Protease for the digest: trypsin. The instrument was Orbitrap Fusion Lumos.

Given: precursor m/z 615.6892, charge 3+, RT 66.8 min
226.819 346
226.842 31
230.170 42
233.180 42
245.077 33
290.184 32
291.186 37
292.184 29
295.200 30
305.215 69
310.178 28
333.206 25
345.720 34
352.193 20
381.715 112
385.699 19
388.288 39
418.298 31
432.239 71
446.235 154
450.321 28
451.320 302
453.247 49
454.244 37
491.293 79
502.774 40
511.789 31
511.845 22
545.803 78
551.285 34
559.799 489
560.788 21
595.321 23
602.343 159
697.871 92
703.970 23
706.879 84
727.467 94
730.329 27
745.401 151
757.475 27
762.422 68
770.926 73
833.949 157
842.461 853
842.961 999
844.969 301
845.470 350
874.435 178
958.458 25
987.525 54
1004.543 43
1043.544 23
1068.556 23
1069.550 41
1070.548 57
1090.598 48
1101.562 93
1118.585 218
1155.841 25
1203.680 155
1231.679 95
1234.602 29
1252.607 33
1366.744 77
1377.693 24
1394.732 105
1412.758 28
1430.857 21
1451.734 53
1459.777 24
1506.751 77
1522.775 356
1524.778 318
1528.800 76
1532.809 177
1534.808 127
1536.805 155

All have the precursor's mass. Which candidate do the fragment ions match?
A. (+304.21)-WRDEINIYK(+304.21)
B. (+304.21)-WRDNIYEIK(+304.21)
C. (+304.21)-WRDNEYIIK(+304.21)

Pick A, (+304.21)-WRDEINIYK(+304.21).

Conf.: 0.99
Labelled peaks: 451.320 is y1, 727.467 is y3, 491.293 is b1, 762.422 is b3, 381.715 is b3(2+), 446.235 is b4(2+), 1004.543 is b5, 502.774 is b5(2+), 1118.585 is b6, 559.799 is b6(2+), 1231.679 is b7, 1394.732 is b8, 697.871 is b8(2+), 745.401 is b3-NH3, 874.435 is b4-NH3, 987.525 is b5-NH3, 1101.562 is b6-NH3, 551.285 is b6-NH3(2+), 1377.693 is b8-NH3, 1090.598 is a6, 1203.680 is a7, 1366.744 is a8, 305.215 is whole tag